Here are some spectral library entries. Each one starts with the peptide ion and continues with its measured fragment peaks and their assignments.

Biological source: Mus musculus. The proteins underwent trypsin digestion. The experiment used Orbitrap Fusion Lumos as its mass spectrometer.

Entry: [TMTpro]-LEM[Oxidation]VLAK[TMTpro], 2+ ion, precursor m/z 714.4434
> 110.071 0.102
> 120.080 0.052
> 136.075 0.064
> 173.149 0.028
> 175.118 0.102
> 230.169 0.291
> 248.193 0.029
> 276.215 0.027
> 305.214 0.277 = intact tag
> 313.700 0.043
> 321.209 0.054
> 323.224 0.088
> 376.288 0.025
> 388.288 0.092
> 390.303 0.143 = a1
> 404.282 0.027
> 418.298 0.317 = b1
> 451.319 0.445 = y1
> 519.346 0.062 = a2
> 522.357 0.292 = y2
> 547.340 0.213 = b2
> 548.372 0.061
> 552.227 0.030
> 576.367 0.089
> 598.367 0.073
> 600.317 0.039
> 630.378 0.121 = b3-CH4SO
> 635.441 0.220 = y3
> 645.830 0.031
> 655.287 0.054
> 661.456 0.099
> 662.323 0.032
> 675.436 0.096
> 682.837 0.075
> 693.378 0.048
> 693.710 0.030
> 701.454 0.028
> 723.410 0.224
> 729.446 0.176 = b4-CH4SO
> 734.509 0.055 = y4
> 740.373 0.027
> 765.451 0.029 = a4
> 768.371 0.076
> 793.445 0.094 = b4
> 817.546 0.112 = y5-CH4SO
> 842.530 0.167 = b5-CH4SO
> 881.548 0.040 = y5
> 906.529 0.087 = b5
> 913.569 0.099 = b6-CH4SO
> 946.589 0.114 = y6-CH4SO
> 977.565 0.059 = b6
> 1059.673 0.038
> 1134.717 0.038
> 1202.746 0.112
> 1203.744 0.251
> 1266.739 0.047
> 1267.742 0.095
> 1270.748 0.083
> 1277.844 0.052
> 1290.676 0.037
> 1293.800 0.072
> 1355.719 0.050
> 1363.879 1.000
> 1412.853 0.039
Probability: 0.99

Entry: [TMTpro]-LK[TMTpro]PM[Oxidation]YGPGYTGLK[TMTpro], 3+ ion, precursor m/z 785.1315
> 110.071 0.105
> 136.075 0.103 = immonium Y
> 155.081 0.097
> 173.148 0.094
> 230.170 0.690
> 233.180 0.235
> 276.216 0.135
> 305.214 0.794 = intact tag
> 321.209 0.167
> 323.224 0.225
> 348.256 0.103
> 376.288 0.110
> 388.288 0.479
> 390.304 0.263 = a1
> 398.307 0.096
> 411.806 0.176
> 418.299 0.600 = b1
> 435.325 0.105
> 451.320 0.945 = y1
> 501.851 0.182
> 547.848 0.156 = b4²⁺
> 564.406 0.262 = y2
> 583.341 0.260
> 597.384 0.150
> 621.425 0.575 = y3
> 629.883 0.111
> 694.477 0.242
> 704.389 0.095
> 722.473 0.567 = y4
> 744.892 0.096
> 753.962 0.118
> 763.796 0.144 = parent-CH4SO³⁺
> 802.969 0.109
> 822.604 0.133 = a2
> 849.600 0.092
> 850.600 1.000 = b2
> 885.534 0.160 = y5
> 937.045 0.164
> 1030.097 0.104
> 1030.695 0.099 = b4-CH4SO
> 1038.619 0.117
> 1039.612 0.421 = y7
> 1089.617 0.121
> 1095.637 0.107
> 1096.628 0.378 = y8
> 1139.744 0.129
> 1165.767 0.114
> 1184.176 0.094
> 1247.502 0.110
> 1250.775 0.249 = b6-CH4SO
> 1259.698 0.162 = y9
> 1283.662 0.125
> 1314.774 0.207 = b6
> 1347.662 0.095
> 1413.788 0.095
> 1439.782 0.331 = y11-CH4SO
> 1504.784 0.117
> 1533.884 0.101
> 1539.911 0.154
> 1551.892 0.325
> 1971.118 0.137
> 1976.119 0.187
> 2129.233 0.220
> 2290.382 0.763
Probability: 0.99